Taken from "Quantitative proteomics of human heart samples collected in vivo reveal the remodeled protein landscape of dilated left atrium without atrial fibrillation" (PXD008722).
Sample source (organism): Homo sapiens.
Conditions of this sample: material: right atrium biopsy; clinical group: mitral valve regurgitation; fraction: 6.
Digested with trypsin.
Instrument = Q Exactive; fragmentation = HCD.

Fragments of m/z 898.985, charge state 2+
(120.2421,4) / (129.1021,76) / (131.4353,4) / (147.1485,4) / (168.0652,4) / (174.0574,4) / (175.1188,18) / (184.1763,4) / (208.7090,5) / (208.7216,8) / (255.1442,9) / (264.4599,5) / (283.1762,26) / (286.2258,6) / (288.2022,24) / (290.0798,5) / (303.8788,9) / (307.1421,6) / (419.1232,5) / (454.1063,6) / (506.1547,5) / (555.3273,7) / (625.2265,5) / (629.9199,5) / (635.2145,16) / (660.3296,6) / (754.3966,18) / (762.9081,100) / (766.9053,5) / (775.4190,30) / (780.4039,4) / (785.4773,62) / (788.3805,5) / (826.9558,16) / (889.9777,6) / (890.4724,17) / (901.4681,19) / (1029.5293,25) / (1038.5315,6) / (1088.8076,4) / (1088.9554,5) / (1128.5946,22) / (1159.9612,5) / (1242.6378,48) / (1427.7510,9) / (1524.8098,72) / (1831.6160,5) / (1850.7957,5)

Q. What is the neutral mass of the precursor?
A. (m/z − 1.00728) × 2 = 1795.955 Da.

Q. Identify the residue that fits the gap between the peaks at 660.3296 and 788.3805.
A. Taking the difference yields 128.0509, in agreement with glutamine (Q), residue mass 128.0586.

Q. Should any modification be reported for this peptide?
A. None to report.

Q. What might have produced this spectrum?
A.
1. GSKPGKNVQLQENEIR (0.99)

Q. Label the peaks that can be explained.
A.
- 175.1188: y1
- 288.2022: y2
- 660.3296: y5
- 788.3805: y6
- 901.4681: y7
- 1029.5293: y8
- 1128.5946: y9
- 1242.6378: y10
- 1427.7510: y12
- 1524.8098: y13
- 762.9081: y13++
- 826.9558: y14++
- 555.3273: b6
- 754.3966: y13-NH3++
- 255.1442: b3-H2O
- 889.9777: prec-H2O++
- 890.4724: prec-NH3++
- 283.1762: int(KPG)

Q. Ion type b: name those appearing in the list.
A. b6.